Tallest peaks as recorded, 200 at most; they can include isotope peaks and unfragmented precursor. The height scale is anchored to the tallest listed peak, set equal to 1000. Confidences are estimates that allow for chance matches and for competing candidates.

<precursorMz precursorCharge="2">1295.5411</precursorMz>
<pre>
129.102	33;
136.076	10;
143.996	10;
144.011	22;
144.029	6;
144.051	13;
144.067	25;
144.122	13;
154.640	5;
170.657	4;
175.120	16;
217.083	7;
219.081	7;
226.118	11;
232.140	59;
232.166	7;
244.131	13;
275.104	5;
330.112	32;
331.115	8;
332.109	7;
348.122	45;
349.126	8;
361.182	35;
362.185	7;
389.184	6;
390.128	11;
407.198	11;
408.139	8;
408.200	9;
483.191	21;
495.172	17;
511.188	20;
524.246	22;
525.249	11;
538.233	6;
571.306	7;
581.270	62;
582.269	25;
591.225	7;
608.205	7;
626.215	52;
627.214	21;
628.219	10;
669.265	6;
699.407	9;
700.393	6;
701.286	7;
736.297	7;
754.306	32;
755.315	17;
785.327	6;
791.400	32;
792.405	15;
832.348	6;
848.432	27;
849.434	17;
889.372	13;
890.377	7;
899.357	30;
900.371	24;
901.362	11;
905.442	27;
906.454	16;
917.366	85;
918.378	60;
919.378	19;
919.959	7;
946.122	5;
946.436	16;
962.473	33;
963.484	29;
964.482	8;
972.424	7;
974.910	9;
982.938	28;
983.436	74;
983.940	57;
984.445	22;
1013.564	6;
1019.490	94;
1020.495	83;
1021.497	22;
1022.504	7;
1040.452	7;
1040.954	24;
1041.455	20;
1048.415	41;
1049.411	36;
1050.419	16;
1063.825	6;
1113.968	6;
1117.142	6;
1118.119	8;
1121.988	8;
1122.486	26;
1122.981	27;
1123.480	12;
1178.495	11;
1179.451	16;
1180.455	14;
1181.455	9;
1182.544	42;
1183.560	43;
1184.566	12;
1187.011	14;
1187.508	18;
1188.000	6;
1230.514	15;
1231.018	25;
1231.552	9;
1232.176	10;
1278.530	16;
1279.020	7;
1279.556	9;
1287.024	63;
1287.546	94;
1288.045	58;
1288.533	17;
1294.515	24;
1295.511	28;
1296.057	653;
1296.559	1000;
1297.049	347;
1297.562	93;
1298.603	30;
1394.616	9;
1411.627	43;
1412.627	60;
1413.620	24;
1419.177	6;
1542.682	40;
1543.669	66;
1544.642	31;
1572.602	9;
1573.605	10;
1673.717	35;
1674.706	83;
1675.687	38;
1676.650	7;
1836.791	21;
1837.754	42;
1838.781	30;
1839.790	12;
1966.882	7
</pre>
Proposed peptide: MSEYDKYMMDNYGGGGPLGYEGR, confident
Precursor error: +2.5 ppm | Bonds covered: 19 of 22 | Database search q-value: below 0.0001 | Taxon: Cellulophaga lytica | Order not fixed by the main ion series: M1-S2, D10-N11, P17-L18
Peaks accounted for: imm(Y) at 136.076 | y1 at 175.120 | internal-SE at 217.083 | b2 at 219.081 | y2 at 232.140 | internal-DK at 244.131 | b3-H2O at 330.112 | b3-H2O 13C at 331.115 | b3 at 348.122 | b3 13C at 349.126 | y3 at 361.182 | y3 13C at 362.185 | internal-EYD-H2O at 390.128 | internal-EYD at 408.139 | a4 at 483.191 | internal-SEYD at 495.172 | b4 at 511.188 | y4 at 524.246 | y4 13C at 525.249 | internal-DKYM at 538.233 | y5 at 581.270 | y5 13C at 582.269 | b5-H2O at 608.205 | b5 at 626.215 | b5 13C at 627.214 | b5 13C2 at 628.219 | b6-H2O at 736.297 | b6 at 754.306 | b6 13C at 755.315 | y7 at 791.400 | y7 13C at 792.405 | y8 at 848.432 | y8 13C at 849.434 | b7-H2O at 899.357 | y9 at 905.442 | y9 13C at 906.454 | b7 at 917.366 | y10 at 962.473 | y10 13C at 963.484 | y10 13C2 at 964.482 | y18++ at 982.938 | y11 at 1019.490 | y11 13C at 1020.495 | y11 13C2 at 1021.497 | y11 13C3 at 1022.504 | y19++ at 1040.452 | b8 at 1048.415 | b8 13C at 1049.411 | b8 13C2 at 1050.419 | y20++ at 1121.988 | b9 at 1179.451 | b9 13C at 1180.455 | b9 13C2 at 1181.455 | y12 at 1182.544 | y13-NH3 at 1279.556 | prec-NH3++ at 1287.024 | y14-NH3 at 1394.616 | y14 at 1411.627 | y14 13C at 1412.627 | y14 13C2 at 1413.620 | y15 at 1542.682 | y16 at 1673.717 | y17 at 1836.791

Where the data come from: Organisms in this study: Cellulophaga lytica and Pseudosulfitobacter pseudonitzschiae. The protease used was trypsin. Spectra were acquired by HCD fragmentation; the instrument was Orbitrap Exploris 480.